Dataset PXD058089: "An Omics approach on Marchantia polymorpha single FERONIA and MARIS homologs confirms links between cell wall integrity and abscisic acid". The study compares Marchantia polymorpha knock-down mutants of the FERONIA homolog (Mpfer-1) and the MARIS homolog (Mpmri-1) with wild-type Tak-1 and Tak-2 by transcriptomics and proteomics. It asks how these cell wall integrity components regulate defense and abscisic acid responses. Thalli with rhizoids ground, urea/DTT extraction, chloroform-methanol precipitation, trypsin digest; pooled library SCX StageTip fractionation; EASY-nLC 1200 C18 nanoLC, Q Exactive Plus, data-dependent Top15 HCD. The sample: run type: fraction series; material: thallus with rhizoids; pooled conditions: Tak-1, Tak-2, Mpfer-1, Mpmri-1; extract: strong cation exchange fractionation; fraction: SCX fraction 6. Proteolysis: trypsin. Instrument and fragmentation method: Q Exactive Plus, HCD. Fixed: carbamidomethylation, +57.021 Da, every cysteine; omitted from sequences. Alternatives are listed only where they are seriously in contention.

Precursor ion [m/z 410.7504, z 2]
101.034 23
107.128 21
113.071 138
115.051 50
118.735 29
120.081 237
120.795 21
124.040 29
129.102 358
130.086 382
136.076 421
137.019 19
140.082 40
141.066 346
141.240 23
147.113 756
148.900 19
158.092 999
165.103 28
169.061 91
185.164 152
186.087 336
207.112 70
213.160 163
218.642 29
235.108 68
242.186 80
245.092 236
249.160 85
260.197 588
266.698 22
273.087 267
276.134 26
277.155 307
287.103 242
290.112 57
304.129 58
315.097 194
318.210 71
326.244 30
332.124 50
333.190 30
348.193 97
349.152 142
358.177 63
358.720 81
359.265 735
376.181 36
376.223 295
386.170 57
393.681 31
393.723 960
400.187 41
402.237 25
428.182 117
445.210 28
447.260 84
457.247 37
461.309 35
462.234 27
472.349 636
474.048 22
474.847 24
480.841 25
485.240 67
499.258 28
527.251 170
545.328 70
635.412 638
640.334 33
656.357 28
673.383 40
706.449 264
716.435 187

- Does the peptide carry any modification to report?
  Modifications to report: none.

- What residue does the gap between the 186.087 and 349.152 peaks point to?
  The step is 163.065; tyrosine (Y) has residue mass 163.063 and matches it.

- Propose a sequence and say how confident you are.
  NAYIVIK (confidence 99%)

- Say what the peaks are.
  158.092: a2
147.113: y1
359.265: y3
635.412: y5
472.349: y4
260.197: y2
136.076: immonium Y
130.086: y1-NH3
129.102: y1-H2O
186.087: b2
277.155: int. YI
376.223: int. YIV
706.449: y6
213.160: int. IV
185.164: int. IV-CO
349.152: b3
348.193: int. AYI
169.061: b2-NH3
249.160: int. YI-CO
447.260: int. AYIV
242.186: y2-H2O
318.210: y5²⁺
207.112: int. AY-CO
235.108: int. AY
332.124: b3-NH3
326.244: int. IVI
445.210: b4-NH3
462.234: b4
402.237: prec-NH3²⁺